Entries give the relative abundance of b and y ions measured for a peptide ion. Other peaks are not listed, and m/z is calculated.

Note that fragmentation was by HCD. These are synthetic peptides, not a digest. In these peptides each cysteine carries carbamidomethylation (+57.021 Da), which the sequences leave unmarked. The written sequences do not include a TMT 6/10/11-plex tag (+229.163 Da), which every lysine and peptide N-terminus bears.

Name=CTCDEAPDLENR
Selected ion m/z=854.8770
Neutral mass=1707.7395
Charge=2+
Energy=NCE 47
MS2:
(175.119) 82 "y1"
(289.162) 93 "y2"
(390.201) 57 "b1"
(418.204) 10 "y3"
(491.249) 18 "b2"
(531.289) 100 "y4"
(646.315) 4 "y5"
(651.279) 15 "b3"
(743.368) 11 "y6"
(766.306) 100 "b4"
(814.405) 16 "y7"
(895.349) 46 "b5"
(943.448) 12 "y8"
(966.386) 17 "b6"
(1178.466) 9 "b8"
$$$$

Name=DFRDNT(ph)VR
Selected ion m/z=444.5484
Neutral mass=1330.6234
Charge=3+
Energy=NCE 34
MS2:
(175.119) 33 "y1"
(274.187) 26 "y2"
(324.687) 6 "b3 2+"
(345.197) 100 "b1"
(382.200) 19 "b4 2+"
(439.222) 9 "b5 2+"
(492.266) 6 "b2"
(494.224) 4 "y7 2+"
$$$$

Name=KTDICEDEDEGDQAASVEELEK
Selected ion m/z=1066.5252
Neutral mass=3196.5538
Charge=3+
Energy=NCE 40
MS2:
(294.218) 3 "b1 2+"
(344.742) 3 "b2 2+"
(376.276) 55 "y1"
(402.255) 100 "b3 2+"
(458.797) 8 "b4 2+"
(505.318) 36 "y2"
(538.812) 14 "b5 2+"
(587.428) 19 "b1"
(603.334) 15 "b6 2+"
(618.402) 32 "y3"
(660.847) 67 "b7 2+"
(688.476) 4 "b2"
(725.368) 15 "b8 2+"
(747.445) 23 "y4"
(782.882) 56 "b9 2+"
(803.503) 52 "b3"
(847.403) 12 "b10 2+"
(875.914) 5 "b11 2+"
(876.488) 29 "y5"
(916.587) 9 "b4"
(933.427) 31 "b12 2+"
(975.556) 14 "y6"
(997.457) 6 "b13 2+"
(1032.975) 3 "b14 2+"
(1062.588) 24 "y7"
(1068.494) 1 "b15 2+"
(1076.617) 4 "b5"
(1133.625) 17 "y8"
(1204.662) 7 "y9"
(1205.660) 10 "b6"
(1320.687) 17 "b7"
(1449.730) 5 "b8"
(1564.756) 10 "b9"
(1693.799) 2 "b10"
(1865.848) 3 "b12"
$$$$

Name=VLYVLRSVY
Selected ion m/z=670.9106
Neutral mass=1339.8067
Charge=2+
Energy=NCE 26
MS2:
(182.081) 7 "y1"
(281.150) 3 "y2"
(329.239) 53 "b1"
(368.182) 3 "y3"
(442.323) 28 "b2"
(487.323) 53 "b6 2+"
(524.283) 4 "y4"
(530.839) 25 "b7 2+"
(580.374) 100 "b8 2+"
(605.386) 16 "b3"
(637.367) 9 "y5"
(704.454) 32 "b4"
(736.435) 12 "y6"
(817.539) 14 "b5"
(899.499) 30 "y7"
(1012.583) 66 "y8"
$$$$

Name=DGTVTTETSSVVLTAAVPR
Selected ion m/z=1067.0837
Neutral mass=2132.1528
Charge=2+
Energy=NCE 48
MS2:
(175.119) 53 "y1"
(272.172) 69 "y2"
(345.197) 74 "b1"
(371.240) 10 "y3"
(402.219) 54 "b2"
(442.277) 11 "y4"
(503.266) 100 "b3"
(513.314) 14 "y5"
(602.335) 59 "b4"
(614.362) 8 "y6"
(703.382) 44 "b5"
(727.446) 4 "y7"
(804.430) 18 "b6"
(826.515) 6 "y8"
(925.583) 3 "y9"
(933.473) 27 "b7"
(1012.615) 3 "y10"
(1034.520) 8 "b8"
(1099.647) 2 "y11"
(1121.552) 5 "b9"
(1200.695) 4 "y12"
(1208.584) 9 "b10"
(1430.785) 2 "y14"
$$$$

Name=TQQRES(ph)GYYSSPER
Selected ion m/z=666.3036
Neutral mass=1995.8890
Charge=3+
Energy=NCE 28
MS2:
(175.119) 93 "y1"
(331.218) 14 "b1"
(372.222) 41 "b4 2+"
(401.214) 25 "y3"
(436.743) 59 "b5 2+"
(488.246) 18 "y4"
(520.242) 72 "b6 2+"
(548.753) 10 "b7 2+"
(575.278) 58 "y5"
(587.335) 11 "b3"
(630.285) 81 "b8 2+"
(711.816) 44 "b9 2+"
(738.342) 77 "y6"
(798.848) 11 "b11 2+"
(901.405) 13 "y7"
(911.896) 56 "b13 2+"
(958.427) 100 "y8"
(1125.425) 10 "y9"
$$$$

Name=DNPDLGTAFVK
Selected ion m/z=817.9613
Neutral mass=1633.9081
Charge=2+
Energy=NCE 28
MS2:
(345.197) 59 "b1"
(376.276) 79 "y1"
(459.240) 69 "b2"
(475.344) 31 "y2"
(556.293) 9 "b3"
(588.845) 5 "y9 2+"
(622.413) 27 "y3"
(671.320) 100 "b4"
(693.450) 20 "y4"
(784.404) 33 "b5"
(794.497) 12 "y5"
(841.425) 13 "b6"
(851.519) 56 "y6"
(942.473) 10 "b7"
(964.603) 60 "y7"
(1013.510) 18 "b8"
(1079.630) 5 "y8"
(1160.578) 19 "b9"
(1176.683) 46 "y9"
(1259.647) 27 "b10"
(1290.725) 22 "y10"
$$$$

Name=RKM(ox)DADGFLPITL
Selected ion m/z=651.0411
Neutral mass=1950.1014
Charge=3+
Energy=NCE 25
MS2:
(132.102) 8 "y1"
(233.150) 71 "y2"
(443.286) 23 "y4"
(503.299) 6 "b4 2+"
(596.331) 13 "b6 2+"
(698.376) 11 "b8 2+"
(754.918) 100 "b9 2+"
(803.445) 6 "b10 2+"
(859.987) 61 "b11 2+"
(910.511) 7 "b12 2+"
$$$$

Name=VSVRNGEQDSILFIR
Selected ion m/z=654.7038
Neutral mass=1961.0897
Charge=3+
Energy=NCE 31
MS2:
(175.119) 59 "y1"
(288.203) 6 "y2"
(329.239) 9 "b1"
(336.224) 13 "b4 2+"
(393.245) 6 "b5 2+"
(416.271) 6 "b2"
(421.756) 2 "b6 2+"
(435.271) 12 "y3"
(486.277) 25 "b7 2+"
(496.282) 1 "y8 2+"
(515.339) 9 "b3"
(548.355) 15 "y4"
(550.307) 6 "b8 2+"
(607.820) 100 "b9 2+"
(651.336) 25 "b10 2+"
(661.440) 7 "y5"
(707.878) 49 "b11 2+"
(724.386) 2 "y12 2+"
(748.472) 62 "y6"
(764.420) 90 "b12 2+"
(773.920) 3 "y13 2+"
(817.436) 24 "y14 2+"
(837.954) 66 "b13 2+"
(863.499) 20 "y7"
(894.496) 27 "b14 2+"
(991.557) 25 "y8"
(1120.600) 3 "y9"
(1177.621) 6 "y10"
(1214.633) 1 "b9"
(1291.664) 6 "y11"
(1414.749) 1 "b11"
(1527.833) 2 "b12"
(1674.901) 1 "b13"
$$$$

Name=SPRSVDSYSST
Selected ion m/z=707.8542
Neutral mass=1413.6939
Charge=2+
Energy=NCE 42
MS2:
(120.066) 15 "y1"
(207.098) 10 "y2"
(317.202) 21 "b1"
(378.732) 3 "b5 2+"
(436.245) 100 "b6 2+"
(479.761) 18 "b7 2+"
(561.293) 11 "b8 2+"
(570.356) 3 "b3"
(604.809) 13 "b9 2+"
(648.325) 6 "b10 2+"
(756.457) 3 "b5"
(871.484) 28 "b6"
(958.516) 10 "b7"
(1098.506) 8 "y10"
(1121.579) 4 "b8"
(1208.611) 3 "b9"
$$$$

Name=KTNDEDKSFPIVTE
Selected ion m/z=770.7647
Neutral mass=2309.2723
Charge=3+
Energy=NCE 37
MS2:
(148.060) 52 "y1"
(249.108) 100 "y2"
(294.218) 11 "b1 2+"
(344.742) 4 "b2 2+"
(348.177) 7 "y3"
(401.763) 11 "b3 2+"
(459.276) 100 "b4 2+"
(523.798) 11 "b5 2+"
(558.313) 7 "y5"
(575.339) 48 "y8 2+"
(581.311) 78 "b6 2+"
(587.428) 19 "b1"
(759.940) 33 "b7 2+"
(802.519) 15 "b3"
(803.456) 63 "b8 2+"
(876.990) 85 "b9 2+"
(917.546) 26 "b4"
(925.517) 22 "b10 2+"
(982.059) 30 "b11 2+"
(1031.593) 7 "b12 2+"
(1046.588) 7 "b5"
(1161.615) 30 "b6"
$$$$

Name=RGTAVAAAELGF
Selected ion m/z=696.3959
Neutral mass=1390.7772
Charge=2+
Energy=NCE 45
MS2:
(166.086) 34 "y1"
(223.108) 22 "y2"
(336.192) 1 "y3"
(386.271) 9 "b1"
(393.245) 90 "b6 2+"
(428.764) 100 "b7 2+"
(464.282) 35 "b8 2+"
(528.804) 14 "b9 2+"
(544.340) 3 "b3"
(615.378) 10 "b4"
(714.446) 15 "b5"
(785.483) 26 "b6"
(856.520) 23 "b7"
(927.557) 14 "b8"
(1056.600) 13 "b9"
$$$$

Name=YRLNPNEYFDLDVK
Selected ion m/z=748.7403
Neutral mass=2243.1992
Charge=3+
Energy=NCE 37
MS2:
(275.171) 7 "b2 2+"
(331.713) 2 "b3 2+"
(376.276) 57 "y1"
(388.734) 14 "b4 2+"
(393.234) 2 "b1"
(437.261) 4 "b5 2+"
(475.344) 84 "y2"
(494.282) 20 "b6 2+"
(549.335) 5 "b2"
(558.804) 83 "b7 2+"
(590.371) 50 "y3"
(640.335) 45 "b8 2+"
(662.419) 3 "b3"
(703.455) 47 "y4"
(713.869) 16 "b9 2+"
(771.383) 100 "b10 2+"
(776.462) 15 "b4"
(818.482) 45 "y5"
(827.925) 9 "b11 2+"
(885.438) 54 "b12 2+"
(926.494) 2 "y13 2+"
(934.973) 6 "b13 2+"
(965.551) 32 "y6"
(987.557) 8 "b6"
(1116.600) 21 "b7"
(1128.614) 16 "y7"
(1257.656) 5 "y8"
(1279.663) 9 "b8"
(1371.699) 2 "y9"
(1426.732) 2 "b9"
(1468.752) 4 "y10"
(1541.759) 8 "b10"
(1769.870) 5 "b12"
$$$$